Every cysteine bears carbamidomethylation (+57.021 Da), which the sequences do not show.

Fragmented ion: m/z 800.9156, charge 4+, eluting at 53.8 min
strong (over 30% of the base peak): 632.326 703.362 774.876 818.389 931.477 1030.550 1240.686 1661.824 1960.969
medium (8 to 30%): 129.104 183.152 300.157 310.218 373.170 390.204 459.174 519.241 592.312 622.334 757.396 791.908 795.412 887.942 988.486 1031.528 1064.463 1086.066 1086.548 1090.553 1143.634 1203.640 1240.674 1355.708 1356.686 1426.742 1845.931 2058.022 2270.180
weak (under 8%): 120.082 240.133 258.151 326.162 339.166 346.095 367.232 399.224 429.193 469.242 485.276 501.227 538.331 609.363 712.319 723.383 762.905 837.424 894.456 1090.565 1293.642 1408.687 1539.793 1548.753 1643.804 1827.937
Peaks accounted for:
y(8): 931.477
y(7): 818.389
b(15): 1661.824
b(18): 1960.969
b(14)²⁺: 774.876
y(6): 703.362
y(9): 1030.550
y(5): 632.326
y(11): 1240.674
y(12): 1355.708
y(4): 519.241
b(16)²⁺: 887.942
b(20)²⁺: 1086.066
b(17): 1845.931
y(3): 390.204
int(LAD): 300.157
y(10): 1143.634
y(1)-H2O: 129.104
b(19): 2058.022
b(16)³⁺: 592.312
b(21): 2270.180
b(5): 622.334
int(LDDD): 459.174
y(3)-NH3: 373.170
b(11): 1203.640
y(13): 1426.742
b(21)³⁺: 757.396
b(8): 894.456
b(15)-H2O: 1643.804
b(6): 723.383
b(10): 1090.565
b(4): 485.276
y(4)-H2O: 501.227
int(PLVIDA): 609.363
b(7): 837.424
b(17)-H2O: 1827.937
b(14): 1548.753
b(2)-NH3: 240.133
int(VIDA): 399.224
Best match: KQEVHTNGPVLDDDILADPLVIDAIENEK
Reliability: 50%
Also possible: KQEVHTNGPVLDDDIIADPLVIDAIENEK [50%]
The sequence fits with Ile and with Leu.
Measured neutral mass: 3199.633 Da

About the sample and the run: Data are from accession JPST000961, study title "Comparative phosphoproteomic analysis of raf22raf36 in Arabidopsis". This sample is of Arabidopsis thaliana origin. The sample was digested using trypsin. The peptides were measured on TripleTOF 5600.